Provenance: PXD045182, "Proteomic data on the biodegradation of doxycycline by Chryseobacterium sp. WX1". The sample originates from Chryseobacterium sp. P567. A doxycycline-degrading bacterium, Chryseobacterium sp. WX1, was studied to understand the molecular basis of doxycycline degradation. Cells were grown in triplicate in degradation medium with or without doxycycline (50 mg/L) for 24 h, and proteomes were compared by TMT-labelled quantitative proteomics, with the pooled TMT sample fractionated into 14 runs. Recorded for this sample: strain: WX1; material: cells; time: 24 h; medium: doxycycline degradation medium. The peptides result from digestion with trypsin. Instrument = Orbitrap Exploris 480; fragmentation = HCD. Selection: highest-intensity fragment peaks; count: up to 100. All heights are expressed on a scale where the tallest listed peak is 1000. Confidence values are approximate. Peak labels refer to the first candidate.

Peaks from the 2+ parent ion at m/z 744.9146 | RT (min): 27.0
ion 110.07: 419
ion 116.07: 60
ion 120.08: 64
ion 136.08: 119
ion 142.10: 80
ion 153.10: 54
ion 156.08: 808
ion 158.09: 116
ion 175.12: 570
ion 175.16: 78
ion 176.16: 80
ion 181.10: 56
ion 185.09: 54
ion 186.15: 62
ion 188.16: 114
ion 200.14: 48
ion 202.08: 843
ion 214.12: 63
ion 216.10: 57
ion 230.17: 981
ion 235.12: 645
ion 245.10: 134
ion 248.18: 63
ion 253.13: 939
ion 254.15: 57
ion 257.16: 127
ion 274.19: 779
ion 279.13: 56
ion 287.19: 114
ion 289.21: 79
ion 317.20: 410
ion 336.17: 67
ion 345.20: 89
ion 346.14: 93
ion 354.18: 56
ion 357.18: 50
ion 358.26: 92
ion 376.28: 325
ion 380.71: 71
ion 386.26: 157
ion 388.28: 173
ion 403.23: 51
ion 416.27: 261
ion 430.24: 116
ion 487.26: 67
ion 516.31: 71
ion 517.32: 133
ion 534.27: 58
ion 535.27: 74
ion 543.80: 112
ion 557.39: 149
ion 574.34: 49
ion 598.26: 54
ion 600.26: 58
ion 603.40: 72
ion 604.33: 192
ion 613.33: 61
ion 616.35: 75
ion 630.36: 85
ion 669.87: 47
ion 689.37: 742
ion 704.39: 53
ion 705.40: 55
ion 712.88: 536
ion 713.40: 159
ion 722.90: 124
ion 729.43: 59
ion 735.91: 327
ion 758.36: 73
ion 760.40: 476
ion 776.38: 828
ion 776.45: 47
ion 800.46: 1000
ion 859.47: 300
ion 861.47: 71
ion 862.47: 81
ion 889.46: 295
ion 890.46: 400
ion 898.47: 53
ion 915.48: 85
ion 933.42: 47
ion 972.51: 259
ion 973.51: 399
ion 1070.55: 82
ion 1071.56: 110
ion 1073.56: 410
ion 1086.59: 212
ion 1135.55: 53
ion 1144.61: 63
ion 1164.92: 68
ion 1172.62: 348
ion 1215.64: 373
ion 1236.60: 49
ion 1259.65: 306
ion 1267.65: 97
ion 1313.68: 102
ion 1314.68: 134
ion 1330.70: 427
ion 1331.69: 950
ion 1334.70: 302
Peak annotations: nothing assigned
Putative peptide: no reliable match